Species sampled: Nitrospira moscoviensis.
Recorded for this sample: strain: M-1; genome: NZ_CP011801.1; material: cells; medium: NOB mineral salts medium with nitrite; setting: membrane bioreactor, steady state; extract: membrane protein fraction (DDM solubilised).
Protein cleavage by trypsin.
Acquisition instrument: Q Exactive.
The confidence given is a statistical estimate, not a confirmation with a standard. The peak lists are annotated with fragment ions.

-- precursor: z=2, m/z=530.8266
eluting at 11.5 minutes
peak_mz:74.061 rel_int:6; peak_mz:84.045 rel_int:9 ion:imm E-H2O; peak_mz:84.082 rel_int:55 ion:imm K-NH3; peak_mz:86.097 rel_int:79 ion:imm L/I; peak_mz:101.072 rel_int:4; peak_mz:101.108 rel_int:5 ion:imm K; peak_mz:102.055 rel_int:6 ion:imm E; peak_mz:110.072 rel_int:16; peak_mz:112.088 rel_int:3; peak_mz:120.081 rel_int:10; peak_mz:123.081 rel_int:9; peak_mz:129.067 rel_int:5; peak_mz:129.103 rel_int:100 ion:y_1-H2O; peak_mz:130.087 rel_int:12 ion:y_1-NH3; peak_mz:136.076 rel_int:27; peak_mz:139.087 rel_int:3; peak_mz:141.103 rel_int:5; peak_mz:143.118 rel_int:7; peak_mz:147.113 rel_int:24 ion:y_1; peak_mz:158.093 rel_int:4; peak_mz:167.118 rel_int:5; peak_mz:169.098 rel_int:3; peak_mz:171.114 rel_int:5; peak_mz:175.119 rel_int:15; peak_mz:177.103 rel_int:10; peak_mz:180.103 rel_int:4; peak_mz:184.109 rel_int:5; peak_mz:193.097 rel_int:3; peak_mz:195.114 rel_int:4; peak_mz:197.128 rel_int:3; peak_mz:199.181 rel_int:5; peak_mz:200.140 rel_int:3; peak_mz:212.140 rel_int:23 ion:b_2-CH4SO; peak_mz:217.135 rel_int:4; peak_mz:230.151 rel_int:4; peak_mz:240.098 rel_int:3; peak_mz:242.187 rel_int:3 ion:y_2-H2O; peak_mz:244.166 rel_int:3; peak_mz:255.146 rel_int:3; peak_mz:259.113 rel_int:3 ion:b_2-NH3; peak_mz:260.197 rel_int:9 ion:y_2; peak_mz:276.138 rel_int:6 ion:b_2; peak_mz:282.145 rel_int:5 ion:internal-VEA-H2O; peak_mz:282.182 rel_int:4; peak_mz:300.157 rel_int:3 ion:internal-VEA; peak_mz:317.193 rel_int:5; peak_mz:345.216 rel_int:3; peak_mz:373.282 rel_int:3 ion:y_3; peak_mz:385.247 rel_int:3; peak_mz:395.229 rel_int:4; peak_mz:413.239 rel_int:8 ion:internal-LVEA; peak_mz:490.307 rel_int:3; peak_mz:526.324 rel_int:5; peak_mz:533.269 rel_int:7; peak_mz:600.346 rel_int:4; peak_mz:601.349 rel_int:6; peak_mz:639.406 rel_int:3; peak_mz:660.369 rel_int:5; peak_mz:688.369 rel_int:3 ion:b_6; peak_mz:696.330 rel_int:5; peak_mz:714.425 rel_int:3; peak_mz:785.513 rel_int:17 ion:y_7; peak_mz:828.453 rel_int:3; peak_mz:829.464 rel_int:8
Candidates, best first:
* M[Oxidation]KLVEAIIK (confidence 30%)
* KM[Oxidation]PTTILLK (confidence 25%)
Precursor neutral mass: 1059.639 Da